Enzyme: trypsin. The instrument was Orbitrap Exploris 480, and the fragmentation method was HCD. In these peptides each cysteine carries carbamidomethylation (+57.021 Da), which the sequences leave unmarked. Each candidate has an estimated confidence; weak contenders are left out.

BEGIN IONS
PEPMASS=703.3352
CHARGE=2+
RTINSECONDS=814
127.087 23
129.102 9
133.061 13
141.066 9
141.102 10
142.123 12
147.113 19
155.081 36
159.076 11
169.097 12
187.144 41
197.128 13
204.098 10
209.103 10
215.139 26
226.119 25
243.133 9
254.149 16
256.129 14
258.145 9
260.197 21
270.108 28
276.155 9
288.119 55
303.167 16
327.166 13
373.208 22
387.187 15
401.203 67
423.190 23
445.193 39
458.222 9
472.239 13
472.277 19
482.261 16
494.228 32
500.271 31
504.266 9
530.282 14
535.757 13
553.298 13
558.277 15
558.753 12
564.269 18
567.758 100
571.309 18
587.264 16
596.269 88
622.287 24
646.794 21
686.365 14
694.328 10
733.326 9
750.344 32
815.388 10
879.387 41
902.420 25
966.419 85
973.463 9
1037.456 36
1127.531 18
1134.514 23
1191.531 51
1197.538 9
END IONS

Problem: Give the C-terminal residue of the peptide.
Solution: Lysine, K.

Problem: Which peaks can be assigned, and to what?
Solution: 127.087 is int GP-28, 129.102 is y1-18, 141.066 is int TG-18, 141.102 is int PA-28, 147.113 is y1, 155.081 is int GP, 159.076 is int TG, 169.097 is int PA, 187.144 is a2, 197.128 is b2-18, 215.139 is b2, 226.119 is int GPA, 254.149 is b3-18, 256.129 is int TGP, 258.145 is y2-18, 270.108 is int ASE-18, 276.155 is y2, 288.119 is int ASE, 327.166 is int TGPA, 423.190 is y3, 494.228 is y4, 535.757 is y10-64(2+), 558.753 is y10-18(2+), 564.269 is y11-64(2+), 567.758 is y10(2+), 587.264 is y11-18(2+), 596.269 is y11(2+), 622.287 is y5, 646.794 is y12(2+), 694.328 is prec-18(2+), 750.344 is y6, 815.388 is y7-64, 879.387 is y7, 902.420 is y8-64, 966.419 is y8, 973.463 is y9-64, 1037.456 is y9, 1127.531 is y11-64, 1134.514 is y10, 1191.531 is y11

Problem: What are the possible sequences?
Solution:
- LTGPASEQQAM[+15.9949]EK 99%

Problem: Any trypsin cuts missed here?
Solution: None were missed.

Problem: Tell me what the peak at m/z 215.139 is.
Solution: The peak at m/z 215.139 is assigned to b2, which represents the first 2 residues (LT), charge 1+.

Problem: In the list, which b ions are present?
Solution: b2.

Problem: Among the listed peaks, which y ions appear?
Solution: y1, y2, y3, y4, y5, y6, y7, y8, y9, y10, y11 and y12.